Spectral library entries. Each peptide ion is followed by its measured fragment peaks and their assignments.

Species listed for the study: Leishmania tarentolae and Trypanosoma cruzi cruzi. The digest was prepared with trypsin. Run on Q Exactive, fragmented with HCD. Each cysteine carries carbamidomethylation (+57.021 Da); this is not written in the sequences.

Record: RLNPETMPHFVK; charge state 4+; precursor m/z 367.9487
384.236	100 (b3)
120.081	92 (imm. F)
288.203	87
270.192	52 (b2)
621.336	51
474.267	50
627.362	48 (y5)
157.097	45
233.165	43
235.119	40 (int. PH)
205.101	33
110.072	30 (imm. H)
130.086	30 (y1-NH3)
147.113	29 (y1)
104.053	27 (imm. M)
356.240	26 (a3)
129.102	25 (y1-H2O)
242.198	25 (a2)
385.221	23
339.213	21
456.292	20
112.087	20 (imm. R-NH3)
199.107	20 (int. PE-CO)
393.250	20 (y3)
157.109	18
203.118	17
251.121	13
175.119	13
287.220	13
530.310	13 (y4)
382.186	12 (int. PHF)
350.164	12
313.236	11
227.102	11 (int. PE)
159.092	11
207.124	10 (int. PH-CO)
225.171	10
269.207	10
210.026	10
285.134	10 (int. HF)
How sure: 99%

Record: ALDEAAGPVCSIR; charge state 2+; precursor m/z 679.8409
788.408	100 (y7)
859.446	80 (y8)
157.134	48 (a2)
731.387	43 (y6)
930.482	40 (y9)
316.114	40 (int. DEA)
245.077	33 (int. DE)
300.155	29 (b3)
185.129	28 (b2)
1174.554	24 (y11)
387.151	17 (int. DEAA)
1059.524	14 (y10)
175.119	13 (y1)
429.198	11 (b4)
535.266	11 (y4)
874.427	10
229.118	9 (int. LD)
500.235	8 (b5)
973.492	8
101.071	8
287.135	7
458.189	7
455.212	7
375.234	6 (y3)
217.081	5 (int. DE-CO)
298.104	5 (int. DEA-H2O)
201.087	5 (int. EA)
401.202	5 (a4)
358.161	5 (int. LDE)
272.124	4 (int. EAA)
371.193	4
386.202	4
183.149	4
369.139	4
95.495	4
211.145	4
771.389	4 (y7-NH3)
254.114	4 (int. EAA-H2O)
1072.574	3
159.077	3
How sure: 99%